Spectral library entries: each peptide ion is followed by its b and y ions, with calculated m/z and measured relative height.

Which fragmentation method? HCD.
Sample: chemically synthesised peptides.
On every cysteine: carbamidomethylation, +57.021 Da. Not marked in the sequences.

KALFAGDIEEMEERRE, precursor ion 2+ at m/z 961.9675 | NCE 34
148.0604[97] "y1" / 200.1394[247] "b2" / 304.1616[311] "y2" / 313.2234[408] "b3" / 531.3289[290] "b5"
554.2404[64] "y8^2+" / 588.3504[86] "b6" / 589.3052[279] "y4" / 610.7824[880] "y9^2+" / 668.2959[75] "y10^2+"
696.8066[118] "y11^2+" / 703.3774[709] "b7" / 718.3478[75] "y5" / 732.3398[172] "b13^2+" / 805.8594[268] "y13^2+"
816.4614[118] "b8" / 849.3883[344] "y6" / 862.4014[472] "y14^2+" / 888.4409[376] "b15^2+" / 897.9200[999] "y15^2+"
978.4309[215] "y7" / 1074.5466[118] "b10" / 1107.4735[86] "y8" / 1220.5576[268] "y9" / 1334.6296[64] "b12"
1335.5845[75] "y10" / 1392.6060[129] "y11" / 1463.6722[97] "b13"

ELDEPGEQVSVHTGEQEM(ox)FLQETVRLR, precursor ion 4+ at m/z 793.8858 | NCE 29
175.1190[160] "y1" / 243.1339[160] "b2" / 322.7137[20] "y5^2+" / 358.1609[140] "b3" / 487.2035[80] "b4"
654.8583[40] "y10^2+" / 663.9985[80] "y16^3+" / 697.0214[20] "y17^3+" / 726.0320[60] "y18^3+" / 759.0548[80] "y19^3+"
783.4089[60] "y12^2+" / 801.7410[40] "y20^3+" / 844.7552[40] "y21^3+" / 863.7624[120] "y22^3+" / 876.4409[180] "y14^2+"
896.1133[999] "y23^3+" / 926.9647[180] "y15^2+" / 977.4698[80] "y25^3+" / 995.4942[320] "y16^2+" / 1045.0284[100] "y17^2+"
1088.5444[360] "y18^2+" / 1138.0786[100] "y19^2+" / 1202.1079[40] "y20^2+" / 1295.1399[40] "y22^2+"

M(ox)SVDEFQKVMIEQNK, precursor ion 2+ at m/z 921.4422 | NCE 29
147.1128[160] "y1" / 235.0747[220] "b2" / 261.1557[999] "y2" / 334.1431[300] "b3" / 389.2143[659] "y3"
449.1701[260] "b4" / 518.2569[959] "y4" / 578.2126[200] "b5" / 631.3409[559] "y5" / 762.3815[679] "y6"
861.4499[759] "y7" / 989.5448[280] "y8" / 1117.6034[180] "y9" / 1211.5435[180] "b10" / 1508.7413[260] "y12"

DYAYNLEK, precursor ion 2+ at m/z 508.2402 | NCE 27
147.1128[30] "y1" / 276.1554[40] "y2" / 279.0975[290] "b2" / 350.1347[80] "b3" / 389.2395[50] "y3"
450.7267[30] "y7^2+" / 503.2824[90] "y4" / 666.3457[380] "y5" / 737.3828[999] "y6"

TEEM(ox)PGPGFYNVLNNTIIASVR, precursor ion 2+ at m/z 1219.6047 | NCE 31
175.1190[40] "y1" / 231.0975[30] "b2" / 360.1401[120] "b3" / 361.2194[70] "y3" / 432.2565[170] "y4"
507.1755[80] "b4" / 545.3406[110] "y5" / 658.4246[30] "y6" / 661.2498[30] "b6" / 873.5153[40] "y8"
889.4834[180] "y16^2+" / 966.5205[999] "y18^2+" / 987.5582[200] "y9" / 1100.6422[230] "y10" / 1199.7107[100] "y11"
1313.7535[170] "y12" / 1476.8169[210] "y13" / 1623.8854[30] "y14" / 1777.9596[90] "y16" / 1834.9810[30] "y17"
1932.0338[130] "y18"

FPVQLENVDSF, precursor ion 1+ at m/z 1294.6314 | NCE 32
166.0863[30] "y1" / 245.1284[320] "b2" / 253.1183[30] "y2" / 344.1969[310] "b3" / 368.1452[30] "y3"
472.2554[999] "b4" / 585.3395[519] "b5" / 714.3821[679] "b6" / 823.3832[40] "y7" / 828.4250[470] "b7"
927.4935[390] "b8" / 951.4418[40] "y8" / 1042.5204[240] "b9" / 1129.5524[50] "b10" / 1147.5630[40] "y10"

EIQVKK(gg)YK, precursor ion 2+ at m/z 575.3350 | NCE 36
147.1128[240] "y1" / 243.1339[150] "b2" / 310.1761[280] "y2" / 340.7081[30] "y4^2+" / 371.1925[280] "b3"
454.2716[110] "y6^2+" / 510.8137[190] "y7^2+" / 552.3140[929] "y3" / 598.3559[100] "b5" / 680.4090[999] "y4"
779.4774[809] "y5" / 840.4938[40] "b6" / 907.5359[500] "y6"

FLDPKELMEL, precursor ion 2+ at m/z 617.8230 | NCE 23
132.1019[200] "y1" / 261.1598[290] "b2" / 376.1867[300] "b3" / 392.1850[40] "y3" / 487.7468[70] "y8^2+"
505.2690[30] "y4" / 552.2757[240] "b9^2+" / 859.4594[539] "y7" / 974.5016[999] "b8" / 1087.5704[20] "y9"
1103.5442[330] "b9"

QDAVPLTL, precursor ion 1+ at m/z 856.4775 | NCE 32
233.1496[380] "y2" / 244.0928[370] "b2" / 315.1299[999] "b3" / 346.2336[70] "y3" / 414.1983[190] "b4"
443.2864[859] "y4" / 511.2511[30] "b5" / 542.3548[30] "y5" / 624.3351[20] "b6"

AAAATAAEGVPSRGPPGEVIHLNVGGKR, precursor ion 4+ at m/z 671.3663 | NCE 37
143.0815[999] "b2" / 175.1190[377] "y1" / 214.1186[833] "b3" / 285.1557[189] "b4" / 303.2139[22] "y2"
386.2034[133] "b5" / 417.2568[166] "y4" / 440.7592[466] "y8^2+" / 457.2405[55] "b6" / 497.3012[111] "y9^2+"
516.3253[133] "y5" / 546.8354[44] "y10^2+" / 624.0184[211] "y18^3+" / 630.3682[633] "y6" / 654.3387[67] "b15^2+"
657.0412[33] "y19^3+" / 676.0483[189] "y20^3+" / 688.3939[33] "y13^2+" / 719.0626[133] "y21^3+" / 736.9202[44] "y14^2+"
742.7416[233] "y22^3+" / 743.4523[766] "y7" / 766.4206[178] "y23^3+" / 800.1031[89] "y24^3+" / 823.7822[33] "y25^3+"
880.5112[588] "y8" / 935.5239[977] "y18^2+" / 985.0582[89] "y19^2+" / 993.5952[178] "y9" / 1013.5688[466] "y20^2+"
1078.0902[233] "y21^2+" / 1092.6637[55] "y10" / 1113.6088[233] "y22^2+" / 1149.1273[89] "y23^2+" / 1199.6511[33] "y24^2+"
1375.7805[22] "y13" / 1529.8547[33] "y15"